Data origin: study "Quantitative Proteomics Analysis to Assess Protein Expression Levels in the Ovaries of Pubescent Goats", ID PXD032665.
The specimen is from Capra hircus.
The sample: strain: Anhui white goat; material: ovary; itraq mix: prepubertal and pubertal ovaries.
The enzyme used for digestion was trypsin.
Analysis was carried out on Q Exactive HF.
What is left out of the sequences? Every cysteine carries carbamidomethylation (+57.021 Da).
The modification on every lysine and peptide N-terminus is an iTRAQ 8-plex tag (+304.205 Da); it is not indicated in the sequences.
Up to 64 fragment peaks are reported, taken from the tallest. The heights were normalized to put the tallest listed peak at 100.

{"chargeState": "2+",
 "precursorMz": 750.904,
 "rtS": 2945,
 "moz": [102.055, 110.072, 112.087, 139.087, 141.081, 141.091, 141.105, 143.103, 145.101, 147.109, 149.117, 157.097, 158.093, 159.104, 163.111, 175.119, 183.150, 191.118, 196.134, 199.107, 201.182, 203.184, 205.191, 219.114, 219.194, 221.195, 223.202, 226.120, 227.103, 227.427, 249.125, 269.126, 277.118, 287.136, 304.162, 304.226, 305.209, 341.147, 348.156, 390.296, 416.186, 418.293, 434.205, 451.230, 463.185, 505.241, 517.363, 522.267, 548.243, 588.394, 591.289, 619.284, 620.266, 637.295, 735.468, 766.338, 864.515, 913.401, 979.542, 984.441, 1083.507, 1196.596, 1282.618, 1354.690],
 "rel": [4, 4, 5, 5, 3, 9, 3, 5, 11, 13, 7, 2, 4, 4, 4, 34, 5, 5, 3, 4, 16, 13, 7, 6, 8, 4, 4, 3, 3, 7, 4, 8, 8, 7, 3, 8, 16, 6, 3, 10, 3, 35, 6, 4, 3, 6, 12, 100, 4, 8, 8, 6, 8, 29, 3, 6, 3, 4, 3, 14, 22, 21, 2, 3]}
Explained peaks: y1 175.119, y2 304.162, y3 451.230, y4 522.267, y5 637.295, y6 766.338, y7 913.401, y8 984.441, y9 1083.507, b1 418.293, b2 517.363, b3 588.394, b4 735.468, b5 864.515, b6 979.542, y1-NH3 158.093, y2-NH3 287.136, y3-NH3 434.205, y4-NH3 505.241, y5-H2O 619.284, y5-NH3 620.266, a1 390.296, internal AF-CO 191.118, internal AF 219.114, internal FE-CO 249.125, internal FE 277.118, internal AFE 348.156, internal AFEN[+0.9840] 463.185, Imm-E 102.055, Imm-R-NH3 112.087
Sequence: IVAFEN[+0.9840]AFER [confident, 99%]
Molecular formula: C62[13C]7H105N16[15N]O20
Monoisotopic mass: 1499.7927 Da
Intensity explained: 62%
Backbone bonds with an ion: 9 of 9
Measured neutral mass: 1499.793 Da